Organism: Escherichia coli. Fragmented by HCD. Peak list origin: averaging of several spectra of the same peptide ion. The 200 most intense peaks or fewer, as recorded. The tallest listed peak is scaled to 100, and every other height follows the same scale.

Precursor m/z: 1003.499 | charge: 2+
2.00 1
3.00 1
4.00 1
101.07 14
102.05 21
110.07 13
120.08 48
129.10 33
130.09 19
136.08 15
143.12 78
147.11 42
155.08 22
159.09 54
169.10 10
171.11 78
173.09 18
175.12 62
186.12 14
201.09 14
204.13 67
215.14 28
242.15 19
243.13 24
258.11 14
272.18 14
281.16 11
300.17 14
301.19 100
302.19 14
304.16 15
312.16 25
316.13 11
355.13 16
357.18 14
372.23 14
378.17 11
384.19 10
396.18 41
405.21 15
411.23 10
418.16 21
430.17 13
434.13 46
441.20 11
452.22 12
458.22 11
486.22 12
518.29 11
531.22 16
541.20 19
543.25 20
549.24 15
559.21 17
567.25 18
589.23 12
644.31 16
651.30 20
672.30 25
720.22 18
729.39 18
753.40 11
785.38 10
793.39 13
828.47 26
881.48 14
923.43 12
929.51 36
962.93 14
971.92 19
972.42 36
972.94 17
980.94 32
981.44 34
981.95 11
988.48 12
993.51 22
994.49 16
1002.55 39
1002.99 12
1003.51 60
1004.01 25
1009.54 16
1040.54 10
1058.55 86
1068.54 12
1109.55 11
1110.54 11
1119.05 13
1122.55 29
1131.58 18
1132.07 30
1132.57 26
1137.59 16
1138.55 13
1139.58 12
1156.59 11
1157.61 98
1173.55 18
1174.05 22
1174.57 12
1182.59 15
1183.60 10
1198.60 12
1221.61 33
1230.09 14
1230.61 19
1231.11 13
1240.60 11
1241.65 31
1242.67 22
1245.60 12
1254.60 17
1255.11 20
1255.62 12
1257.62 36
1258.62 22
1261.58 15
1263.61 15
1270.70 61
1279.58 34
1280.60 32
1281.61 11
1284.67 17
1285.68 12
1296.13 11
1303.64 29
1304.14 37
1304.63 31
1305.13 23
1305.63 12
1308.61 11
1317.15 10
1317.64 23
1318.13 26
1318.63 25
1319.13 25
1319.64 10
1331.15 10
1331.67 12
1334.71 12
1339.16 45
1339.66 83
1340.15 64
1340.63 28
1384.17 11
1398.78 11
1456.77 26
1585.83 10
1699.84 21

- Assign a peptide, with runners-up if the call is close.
  IEGGEWLVETVQ(ox)MLTER
Chance of being right: 99%

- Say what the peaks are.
  102.05 E immonium, 159.09 W immonium, 175.12 y1, 215.14 a2, 243.13 b2, 304.16 y2, 357.18 b4, 405.21 y3, 430.17 int. GGEW, 458.22 a5, 486.22 b5, 518.29 y4, 644.31 a6, 672.30 b6, 785.38 b7, 793.39 y6, 993.51 y8, 994.49 precursor-H2O++, 1122.55 y9, 1221.61 y10, 1334.71 y11, 1339.66 b12-H2O, 1340.63 b12-NH3

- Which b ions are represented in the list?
  b2, b4, b5, b6 and b7.

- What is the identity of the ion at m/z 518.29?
  The signal at m/z 518.29 is annotated y4: the last 4 residues (LTER), charge 1+.

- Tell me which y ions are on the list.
  y1, y2, y3, y4, y6, y8, y9, y10 and y11.

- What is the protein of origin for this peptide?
  3-methyl-2-oxobutanoate hydroxymethyltransferase (panB, P31057), residues 113 to 129.